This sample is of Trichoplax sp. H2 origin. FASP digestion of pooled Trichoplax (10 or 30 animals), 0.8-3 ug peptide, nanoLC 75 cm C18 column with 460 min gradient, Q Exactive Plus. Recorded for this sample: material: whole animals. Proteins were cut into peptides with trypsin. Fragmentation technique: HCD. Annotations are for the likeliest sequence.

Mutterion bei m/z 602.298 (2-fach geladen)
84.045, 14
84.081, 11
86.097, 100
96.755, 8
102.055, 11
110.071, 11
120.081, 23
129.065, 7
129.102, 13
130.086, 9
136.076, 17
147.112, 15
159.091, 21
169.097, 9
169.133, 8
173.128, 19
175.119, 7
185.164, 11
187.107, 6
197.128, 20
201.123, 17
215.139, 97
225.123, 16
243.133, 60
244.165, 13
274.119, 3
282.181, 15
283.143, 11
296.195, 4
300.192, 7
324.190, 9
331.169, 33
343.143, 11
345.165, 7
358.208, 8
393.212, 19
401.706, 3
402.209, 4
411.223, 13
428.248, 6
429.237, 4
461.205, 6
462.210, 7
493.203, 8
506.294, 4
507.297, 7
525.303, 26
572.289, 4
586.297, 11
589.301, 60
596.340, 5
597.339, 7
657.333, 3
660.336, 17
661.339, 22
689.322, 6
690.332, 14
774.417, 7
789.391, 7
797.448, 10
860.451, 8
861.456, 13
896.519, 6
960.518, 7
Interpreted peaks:
* 84.045 = immonium E-18
* 84.081 = immonium K-17
* 86.097 = immonium L/I
* 102.055 = immonium E
* 129.102 = y_1-18
* 130.086 = y_1-17
* 147.112 = y_1
* 159.091 = immonium W
* 201.123 = a_2
* 300.192 = y_3-17
* 690.332 = y_6
* 789.391 = y_7
Proposed peptide: IDWVEEDVAK
Conf.: probable, 90%
Modifications: none
Elemental formula: C54H82N12O19
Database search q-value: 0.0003
Protein: Acetyl-CoA carboxylase (TRIADDRAFT_22916, B3RSH2)
Residues: 167-176
Neutral mass: 1202.581 Da
Order not fixed by the main ion series: I1-W3, E5-A9
Apparently also in the isolation window: EIVSLAPPTM[Oxidation]K/2 at m/z 601.33, with b_2 243.133, b_4 429.237, y_5 589.301, y_6 660.336, y_8 860.451